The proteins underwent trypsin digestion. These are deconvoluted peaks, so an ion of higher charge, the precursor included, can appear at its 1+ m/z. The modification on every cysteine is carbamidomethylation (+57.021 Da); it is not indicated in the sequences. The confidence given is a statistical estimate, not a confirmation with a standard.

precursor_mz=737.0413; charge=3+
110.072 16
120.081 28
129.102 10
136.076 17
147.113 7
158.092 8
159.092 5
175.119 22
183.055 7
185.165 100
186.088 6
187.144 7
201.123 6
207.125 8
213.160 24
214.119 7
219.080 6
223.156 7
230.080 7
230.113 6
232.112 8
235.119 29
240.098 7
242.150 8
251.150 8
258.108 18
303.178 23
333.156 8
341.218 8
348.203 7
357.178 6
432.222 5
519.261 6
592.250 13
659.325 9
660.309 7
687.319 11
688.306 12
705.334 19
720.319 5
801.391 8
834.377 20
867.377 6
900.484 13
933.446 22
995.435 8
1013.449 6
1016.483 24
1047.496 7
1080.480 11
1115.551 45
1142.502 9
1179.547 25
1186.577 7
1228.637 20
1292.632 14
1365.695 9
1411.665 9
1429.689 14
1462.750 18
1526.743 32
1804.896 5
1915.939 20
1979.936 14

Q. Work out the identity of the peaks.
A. 175.12 [y1 +R] | 303.18 [y2 +Q] | 432.22 [y3 +E] | 592.25 [y4 +C] | 705.33 [y5 +L] | 834.38 [y6 +E] | 933.45 [y7 +V] | 1080.48 [y8 +M[Oxidation]] | 1179.55 [y9 +V] | 1292.63 [y10 +I] | 1429.69 [y11 +H] | 1526.74 [y12 +P] | 213.16 [b2 +VI] | 341.22 [b3 +Q] | 158.09 [y1-NH3] | 687.32 [y5-H2O] | 688.31 [y5-NH3] | 1016.48 [y8-CH4SO] | 1115.55 [y9-CH4SO] | 1228.64 [y10-CH4SO] | 1365.70 [y11-CH4SO] | 1462.75 [y12-CH4SO] | 1804.90 [y15-CH4SO] | 1979.94 [y16-NH3] | 185.17 [a2] | 207.13 [int. PH-CO] | 214.12 [int. VN] | 223.16 [int. HI-CO] | 230.11 [int. QE-CO] | 235.12 [int. PH] | 240.10 [int. QE-H2O] | 242.15 [int. IQ] | 251.15 [int. HI] | 258.11 [int. QE] | 348.20 [int. PHI] | 357.18 [int. QEV] | 110.07 [imm H]

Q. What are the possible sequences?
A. {"VIQEVNPHIVM[Oxidation]VELCEQR": 0.99}